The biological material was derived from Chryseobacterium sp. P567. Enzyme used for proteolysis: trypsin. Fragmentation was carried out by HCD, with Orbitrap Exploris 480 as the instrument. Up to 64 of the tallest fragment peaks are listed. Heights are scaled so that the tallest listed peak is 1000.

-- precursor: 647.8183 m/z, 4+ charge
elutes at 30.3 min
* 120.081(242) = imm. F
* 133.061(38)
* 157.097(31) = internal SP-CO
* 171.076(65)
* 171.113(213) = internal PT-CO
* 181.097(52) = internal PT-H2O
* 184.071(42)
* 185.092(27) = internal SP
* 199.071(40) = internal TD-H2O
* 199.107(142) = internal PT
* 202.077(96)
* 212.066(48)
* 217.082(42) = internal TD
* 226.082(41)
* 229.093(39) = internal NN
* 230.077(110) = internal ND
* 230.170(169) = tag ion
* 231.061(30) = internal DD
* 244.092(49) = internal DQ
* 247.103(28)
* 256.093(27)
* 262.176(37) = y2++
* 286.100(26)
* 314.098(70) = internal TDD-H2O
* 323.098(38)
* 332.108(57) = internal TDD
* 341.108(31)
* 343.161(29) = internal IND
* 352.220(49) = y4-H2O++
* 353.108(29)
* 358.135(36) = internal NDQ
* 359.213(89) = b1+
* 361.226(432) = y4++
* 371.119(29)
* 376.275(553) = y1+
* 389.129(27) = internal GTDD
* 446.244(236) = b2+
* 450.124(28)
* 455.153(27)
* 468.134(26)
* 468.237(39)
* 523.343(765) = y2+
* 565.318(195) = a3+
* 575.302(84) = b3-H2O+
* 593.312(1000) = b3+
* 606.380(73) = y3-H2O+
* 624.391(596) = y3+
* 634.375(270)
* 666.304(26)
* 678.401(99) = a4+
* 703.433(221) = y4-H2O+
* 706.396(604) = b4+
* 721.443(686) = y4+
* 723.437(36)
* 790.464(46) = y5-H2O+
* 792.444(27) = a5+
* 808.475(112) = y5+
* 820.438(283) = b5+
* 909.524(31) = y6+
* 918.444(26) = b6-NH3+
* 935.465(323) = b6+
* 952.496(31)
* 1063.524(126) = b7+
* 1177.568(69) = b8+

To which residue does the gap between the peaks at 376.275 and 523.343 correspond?
Here the gap is 147.068, a match for phenylalanine (F) with its residue mass of 147.068.

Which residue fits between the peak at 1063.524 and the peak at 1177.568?
The observed gap, 114.044, agrees with the residue mass of asparagine (N), 114.043.

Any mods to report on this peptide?
Yes. Present: a TMT 6/10/11-plex tag on the N-terminus and a TMT 6/10/11-plex tag on K19.

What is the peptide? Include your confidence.
[TMT6plex]-ESFINDQNNGTDDTSPTFK[TMT6plex]
Reliability: almost certain
Alternatives: none in contention

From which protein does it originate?
TraR/DksA family transcriptional regulator (EG352_13465, A0A1Z3W5J0, Chryseobacterium indologenes), residues 36 to 54; the same sequence is also encoded elsewhere (other genes: 1).

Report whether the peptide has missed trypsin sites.
The peptide contains none.

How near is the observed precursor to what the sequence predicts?
Compared with the calculated m/z (647.8184), the error amounts to -0.1 ppm.